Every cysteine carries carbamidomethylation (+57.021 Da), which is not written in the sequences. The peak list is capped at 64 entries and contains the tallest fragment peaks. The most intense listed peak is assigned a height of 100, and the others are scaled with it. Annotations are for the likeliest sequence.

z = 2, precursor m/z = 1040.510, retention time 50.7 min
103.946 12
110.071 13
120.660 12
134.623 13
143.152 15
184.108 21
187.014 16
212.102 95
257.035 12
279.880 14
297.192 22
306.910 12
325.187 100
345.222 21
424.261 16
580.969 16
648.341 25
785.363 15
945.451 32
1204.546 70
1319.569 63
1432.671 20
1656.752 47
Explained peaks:
  325.187 b3
  212.102 b2
  1204.546 y11
  1319.569 y12
  1656.752 y15
  945.451 y8
  648.341 b6
  297.192 a3
  184.108 a2
  345.222 y3
  1432.671 y13
  424.261 b4
  785.363 y14++
  110.071 imm H
Candidate sequences:
1) (+26.02)-NALVSHLDGTTPVCEDIGR, moderate, 80%
Neutral mass: 2079.005 Da

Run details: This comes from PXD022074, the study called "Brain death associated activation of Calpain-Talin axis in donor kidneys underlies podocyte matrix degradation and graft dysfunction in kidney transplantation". Sample organism: Homo sapiens. Biopsies homogenised in RIPA with inhibitors; pools of five per outcome separated by SDS-PAGE, lanes cut into horizontal slices, in-gel reduction, alkylation and trypsin digestion; nano-UHPLC-MS/MS on Q Exactive HF, label-free. The sample: run type: fraction series; material: kidney cortex biopsy, pooled; fraction: gel slice 14. Enzyme used for proteolysis: trypsin. The instrument was Q Exactive HF.